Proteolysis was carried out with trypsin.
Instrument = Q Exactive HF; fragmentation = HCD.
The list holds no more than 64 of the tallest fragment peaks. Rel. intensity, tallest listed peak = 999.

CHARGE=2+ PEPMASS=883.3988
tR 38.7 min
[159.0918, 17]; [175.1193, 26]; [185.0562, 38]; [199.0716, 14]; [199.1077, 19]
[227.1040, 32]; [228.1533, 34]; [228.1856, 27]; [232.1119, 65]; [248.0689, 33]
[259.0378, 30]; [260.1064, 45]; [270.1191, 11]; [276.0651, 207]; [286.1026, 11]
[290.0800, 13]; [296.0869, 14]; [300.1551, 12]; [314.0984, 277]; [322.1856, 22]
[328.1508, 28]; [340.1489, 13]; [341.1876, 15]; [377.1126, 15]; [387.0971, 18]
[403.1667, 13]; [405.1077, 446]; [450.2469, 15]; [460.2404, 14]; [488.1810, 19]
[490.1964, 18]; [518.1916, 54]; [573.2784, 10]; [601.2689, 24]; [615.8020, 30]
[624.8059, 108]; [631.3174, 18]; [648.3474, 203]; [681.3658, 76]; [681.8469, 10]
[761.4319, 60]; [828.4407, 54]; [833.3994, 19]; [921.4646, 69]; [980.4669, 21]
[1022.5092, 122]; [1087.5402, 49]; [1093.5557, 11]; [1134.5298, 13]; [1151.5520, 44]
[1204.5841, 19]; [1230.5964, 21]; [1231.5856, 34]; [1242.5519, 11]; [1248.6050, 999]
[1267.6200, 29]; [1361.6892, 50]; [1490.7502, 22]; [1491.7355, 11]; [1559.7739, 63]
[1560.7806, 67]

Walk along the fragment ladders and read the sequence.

The 2+ precursor at m/z 883.3988 corresponds to a neutral mass of 1764.783 Da.

y series, C-terminal end first, starting from the mass of water plus a proton (19.018):
y1 175.1193: +156.1015 = R
y2 322.1856: +147.0663 = F
y3 450.2469: +128.0613 = Q
y5 648.3474: +198.1005 = tentatively P + T, order unknown
y6 761.4319: +113.0845 = L/I
y7 921.4646: +160.0327 = C(+57.02)
y8 1022.5092: +101.0446 = T
y9 1151.5520: +129.0428 = E
y10 1248.6050: +97.0530 = P
y11 1361.6892: +113.0842 = L/I
Beyond the last y ion, up to the whole peptide (MH+): 404.10 = a stretch that the mass alone does not identify

Beginning at a proton (1.007), read the b ions from the N-terminus:
b2 276.0651: +275.0578 = tentatively C(+57.02) + D, order unknown
b3 405.1077: +129.0426 = E
b4 518.1916: +113.0839 = L/I

These singly charged ions give only part of the sequence: [gap 275.0578]ELPETC(+57.02)L[gap 198.1005]QFR. Mass does not tell L from I, so L stands for either.

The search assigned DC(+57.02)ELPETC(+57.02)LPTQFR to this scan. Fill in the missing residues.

Gap 275.0578 -> DC(+57.02) (275.058)
Gap 198.1005 -> PT (198.100)
Whole peptide: calculated 1764.781 Da, measured 1764.783.

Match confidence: 99%
Interpreted peaks: 175.1193 is y1+; 199.1077 is internal-PT; 227.1040 is internal-PE; 248.0689 is a2+; 276.0651 is b2+; 290.0800 is internal-C(+57.02)E; 322.1856 is y2+; 328.1508 is internal-PET; 377.1126 is a3+; 387.0971 is b3-H2O+; 403.1667 is internal-C(+57.02)EL; 405.1077 is b3+; 450.2469 is y3+; 488.1810 is internal-PETC(+57.02); 490.1964 is a4+; 518.1916 is b4+; 601.2689 is internal-PETC(+57.02)L; 615.8020 is y10-H2O++; 624.8059 is y10++; 631.3174 is y5-NH3+; 648.3474 is y5+; 761.4319 is y6+; 921.4646 is y7+; 1022.5092 is y8+; 1134.5298 is y9-NH3+; 1151.5520 is y9+; 1230.5964 is y10-H2O+; 1231.5856 is y10-NH3+; 1248.6050 is y10+; 1361.6892 is y11+